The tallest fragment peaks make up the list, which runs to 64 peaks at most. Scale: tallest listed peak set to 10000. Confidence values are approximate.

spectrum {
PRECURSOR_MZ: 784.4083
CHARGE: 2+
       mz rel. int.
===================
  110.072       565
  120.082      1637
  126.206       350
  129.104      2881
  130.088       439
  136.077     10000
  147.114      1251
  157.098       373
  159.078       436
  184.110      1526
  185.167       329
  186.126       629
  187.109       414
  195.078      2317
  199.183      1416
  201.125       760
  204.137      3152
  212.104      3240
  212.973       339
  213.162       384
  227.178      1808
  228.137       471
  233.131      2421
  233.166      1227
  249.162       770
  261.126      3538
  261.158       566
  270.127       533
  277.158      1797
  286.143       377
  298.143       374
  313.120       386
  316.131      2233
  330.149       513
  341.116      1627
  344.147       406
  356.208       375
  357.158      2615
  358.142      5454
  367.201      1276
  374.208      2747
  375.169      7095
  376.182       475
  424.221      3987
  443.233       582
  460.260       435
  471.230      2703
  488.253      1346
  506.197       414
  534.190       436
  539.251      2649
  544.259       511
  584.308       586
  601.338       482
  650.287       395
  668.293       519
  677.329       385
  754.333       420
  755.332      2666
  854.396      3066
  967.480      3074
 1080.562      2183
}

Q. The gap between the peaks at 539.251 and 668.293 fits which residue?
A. A gap of 129.042 fits glutamate (E), residue mass 129.043.

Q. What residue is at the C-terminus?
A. Residue: lysine (K).

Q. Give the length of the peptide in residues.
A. Peptide length = 14 residues.

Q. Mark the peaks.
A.
136.08 imm. Y
375.17 b3
358.14 b3-17
424.22 y4
261.13 internal-PY
212.10 b2
204.14 y2
967.48 y9
854.40 y8
129.10 y1-18
374.21 internal-PYL
471.23 b4-17
755.33 y7
539.25 y5
357.16 b3-18
233.13 internal-PY-28
195.08 b2-17
1080.56 y10
227.18 internal-LL
277.16 internal-YL
184.11 a2
199.18 internal-LL-28
488.25 b4
367.20 y3
147.11 y1
249.16 internal-YL-28
186.13 y2-18
584.31 b5-17
668.29 y6
601.34 b5
130.09 y1-17
460.26 a4
187.11 y2-17
650.29 y6-18
213.16 internal-IV
185.17 internal-IV-28

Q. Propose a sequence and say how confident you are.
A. NPYLLIVSEN[+0.9840]GYGK
Confidence: 99%

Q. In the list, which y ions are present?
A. y1, y2, y3, y4, y5, y6, y7, y8, y9 and y10.